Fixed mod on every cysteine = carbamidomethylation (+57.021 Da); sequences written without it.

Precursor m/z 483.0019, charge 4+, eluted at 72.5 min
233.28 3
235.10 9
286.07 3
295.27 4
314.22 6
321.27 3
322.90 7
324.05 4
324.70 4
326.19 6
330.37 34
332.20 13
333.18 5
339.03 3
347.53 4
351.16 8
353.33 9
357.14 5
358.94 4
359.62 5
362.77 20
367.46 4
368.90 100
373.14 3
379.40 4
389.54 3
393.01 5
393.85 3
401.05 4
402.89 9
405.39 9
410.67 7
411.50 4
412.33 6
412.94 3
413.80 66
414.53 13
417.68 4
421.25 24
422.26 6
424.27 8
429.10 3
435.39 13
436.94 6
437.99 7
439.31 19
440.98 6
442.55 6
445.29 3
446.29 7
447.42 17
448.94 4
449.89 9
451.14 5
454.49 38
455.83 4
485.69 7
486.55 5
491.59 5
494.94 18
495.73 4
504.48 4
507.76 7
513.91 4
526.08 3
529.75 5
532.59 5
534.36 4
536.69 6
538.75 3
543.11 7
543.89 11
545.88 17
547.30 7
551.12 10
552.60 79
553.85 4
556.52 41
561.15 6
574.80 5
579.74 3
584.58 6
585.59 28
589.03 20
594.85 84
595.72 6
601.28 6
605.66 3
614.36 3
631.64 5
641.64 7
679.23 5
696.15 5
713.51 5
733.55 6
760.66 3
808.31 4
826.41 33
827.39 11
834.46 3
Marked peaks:
| m/z | ion |
|---|---|
| 368.90 | b9(3+) |
| 594.85 | b14(3+) |
| 552.60 | b9(2+) |
| 413.80 | y6(2+) |
| 556.52 | y13(3+) |
| 330.37 | b8(3+) |
| 826.41 | y6 |
| 439.31 | b11(3+) |
| 494.94 | b8(2+) |
| 545.88 | b13(3+) |
| 827.39 | y6 isotope |
| 235.10 | a2 |
| 614.36 | y4 |
Proposed sequence: DFKISRKLDPDRYFE
Confidence in the match: 99%
PTMs: none | Calculated mass: 1927.9792 Da | Precursor mass error: -0.4 ppm | Intensity explained: 47% | Backbone bonds with an ion: 6 of 14 | Protein: Uncharacterized helicase C694.02 (SPAC694.02, Q9P7T8) | Precursor neutral mass: 1927.978 Da | Order not shown by the fragments: D1-F2, K3-L8, P10-D11, R12-Y13

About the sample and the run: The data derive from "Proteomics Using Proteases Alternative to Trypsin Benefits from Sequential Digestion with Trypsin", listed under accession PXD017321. Biological source: Schizosaccharomyces pombe OY26. The sample: strain: oy26; material: whole cell lysate; extract: in-gel digest with AspN. The proteins underwent Asp-N digestion. The instrument in this experiment was LTQ Orbitrap Elite; ions were fragmented by CID. Fragment masses are of low resolution, good to about 0.5 m/z.